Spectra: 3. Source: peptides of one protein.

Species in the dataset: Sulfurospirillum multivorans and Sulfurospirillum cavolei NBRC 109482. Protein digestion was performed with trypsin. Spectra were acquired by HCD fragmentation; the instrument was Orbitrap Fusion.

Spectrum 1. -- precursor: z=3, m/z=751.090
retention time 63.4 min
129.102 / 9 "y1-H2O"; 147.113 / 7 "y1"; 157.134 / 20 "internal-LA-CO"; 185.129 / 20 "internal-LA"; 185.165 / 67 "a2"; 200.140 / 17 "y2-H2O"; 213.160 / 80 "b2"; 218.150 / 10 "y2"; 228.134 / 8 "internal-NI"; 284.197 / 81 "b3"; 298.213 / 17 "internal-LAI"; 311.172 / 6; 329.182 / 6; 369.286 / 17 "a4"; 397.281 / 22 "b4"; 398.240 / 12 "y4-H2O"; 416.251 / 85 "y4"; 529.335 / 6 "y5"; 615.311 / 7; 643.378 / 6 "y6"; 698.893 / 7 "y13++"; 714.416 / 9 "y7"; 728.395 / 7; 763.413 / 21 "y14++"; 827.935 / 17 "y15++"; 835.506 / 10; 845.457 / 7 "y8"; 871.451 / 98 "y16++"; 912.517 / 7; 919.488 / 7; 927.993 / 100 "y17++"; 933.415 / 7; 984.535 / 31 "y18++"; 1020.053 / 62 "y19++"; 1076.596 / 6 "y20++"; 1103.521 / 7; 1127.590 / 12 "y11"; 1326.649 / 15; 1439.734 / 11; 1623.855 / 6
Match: VLAILSEERLPGQMANIPTAK, 99%

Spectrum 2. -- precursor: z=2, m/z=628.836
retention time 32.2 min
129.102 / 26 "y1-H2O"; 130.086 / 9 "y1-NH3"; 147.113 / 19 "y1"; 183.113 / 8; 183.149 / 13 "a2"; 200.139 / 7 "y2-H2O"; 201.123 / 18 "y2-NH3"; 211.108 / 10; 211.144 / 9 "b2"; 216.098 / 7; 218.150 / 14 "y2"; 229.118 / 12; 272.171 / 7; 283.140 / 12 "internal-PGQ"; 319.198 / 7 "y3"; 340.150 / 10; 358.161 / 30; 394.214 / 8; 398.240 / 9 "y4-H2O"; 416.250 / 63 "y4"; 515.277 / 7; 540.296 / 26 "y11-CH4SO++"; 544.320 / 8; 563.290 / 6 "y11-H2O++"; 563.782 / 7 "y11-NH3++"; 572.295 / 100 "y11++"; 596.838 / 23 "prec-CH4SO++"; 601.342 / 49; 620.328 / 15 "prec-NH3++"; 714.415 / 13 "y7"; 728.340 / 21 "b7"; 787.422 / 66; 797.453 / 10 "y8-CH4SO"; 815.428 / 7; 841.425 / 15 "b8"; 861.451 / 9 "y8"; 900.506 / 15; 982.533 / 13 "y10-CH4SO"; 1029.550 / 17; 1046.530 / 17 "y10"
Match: LPGQM[Oxidation]ANIPTAK, 99%

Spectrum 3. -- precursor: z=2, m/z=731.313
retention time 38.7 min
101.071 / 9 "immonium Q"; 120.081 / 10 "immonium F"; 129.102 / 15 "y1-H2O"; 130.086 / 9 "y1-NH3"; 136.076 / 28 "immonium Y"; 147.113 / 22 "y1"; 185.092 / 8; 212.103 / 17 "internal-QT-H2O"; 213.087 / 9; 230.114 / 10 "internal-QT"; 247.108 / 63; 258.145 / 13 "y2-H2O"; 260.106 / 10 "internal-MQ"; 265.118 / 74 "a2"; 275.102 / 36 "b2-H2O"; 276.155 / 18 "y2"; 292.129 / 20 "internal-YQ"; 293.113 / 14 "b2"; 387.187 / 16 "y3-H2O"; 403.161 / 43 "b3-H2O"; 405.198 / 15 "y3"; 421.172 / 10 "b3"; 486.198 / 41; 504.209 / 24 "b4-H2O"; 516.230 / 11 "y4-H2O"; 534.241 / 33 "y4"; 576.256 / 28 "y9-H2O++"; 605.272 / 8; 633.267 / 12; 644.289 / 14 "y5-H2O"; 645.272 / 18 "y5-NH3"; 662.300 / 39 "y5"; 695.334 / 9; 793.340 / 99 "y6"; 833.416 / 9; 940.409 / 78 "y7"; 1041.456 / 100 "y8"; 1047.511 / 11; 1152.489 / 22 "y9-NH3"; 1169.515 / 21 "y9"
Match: EYQTFMQEEEK, 99%

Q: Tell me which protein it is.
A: Tricarboxylate transport protein TctC (SMUL_2356, A0AA86AQ45, Sulfurospirillum multivorans).

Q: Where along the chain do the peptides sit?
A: VLAILSEERLPGQMANIPTAK (224-244), LPGQMANIPTAK (233-244), EYQTFMQEEEK (303-313).

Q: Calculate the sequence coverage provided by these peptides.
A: 32 of 326 residues, which is 10%.